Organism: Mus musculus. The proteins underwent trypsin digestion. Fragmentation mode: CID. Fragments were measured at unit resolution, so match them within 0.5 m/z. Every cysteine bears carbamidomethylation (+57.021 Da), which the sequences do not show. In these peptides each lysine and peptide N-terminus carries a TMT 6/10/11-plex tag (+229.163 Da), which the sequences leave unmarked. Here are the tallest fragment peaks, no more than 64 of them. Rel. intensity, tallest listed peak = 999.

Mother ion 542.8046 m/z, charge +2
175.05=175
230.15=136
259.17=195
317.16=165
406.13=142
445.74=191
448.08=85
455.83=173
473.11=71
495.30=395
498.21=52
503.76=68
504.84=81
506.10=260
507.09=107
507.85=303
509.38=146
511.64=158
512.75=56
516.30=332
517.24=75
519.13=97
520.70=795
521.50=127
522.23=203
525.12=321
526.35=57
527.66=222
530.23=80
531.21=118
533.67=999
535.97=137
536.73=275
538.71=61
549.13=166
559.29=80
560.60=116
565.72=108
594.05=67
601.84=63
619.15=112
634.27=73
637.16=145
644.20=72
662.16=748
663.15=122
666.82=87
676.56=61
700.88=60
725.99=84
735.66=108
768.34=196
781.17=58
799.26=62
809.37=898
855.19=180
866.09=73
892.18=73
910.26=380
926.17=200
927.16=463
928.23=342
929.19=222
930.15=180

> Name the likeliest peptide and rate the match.
SMTLFTR
ID confidence: 99%

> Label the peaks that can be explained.
175.05 -> y1, 259.17 -> y2-NH3, 317.16 -> b1, 406.13 -> y3-NH3, 448.08 -> b2, 519.13 -> y4-NH3, 531.21 -> b3-H2O, 533.67 -> p-H2O^2, 549.13 -> b3, 634.27 -> a4, 637.16 -> y5, 644.20 -> b4-H2O, 662.16 -> b4, 663.15 -> b4 13C, 768.34 -> y6, 809.37 -> b5, 910.26 -> b6

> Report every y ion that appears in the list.
y1, y5 and y6.

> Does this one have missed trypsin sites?
The peptide contains none.

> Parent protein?
Thymocyte nuclear protein 1 (Thyn1, Q91YJ3), residues 195 to 201.

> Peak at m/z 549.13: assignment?
For m/z 549.13, the assignment is b3: the first 3 residues (SMT), charge 1+.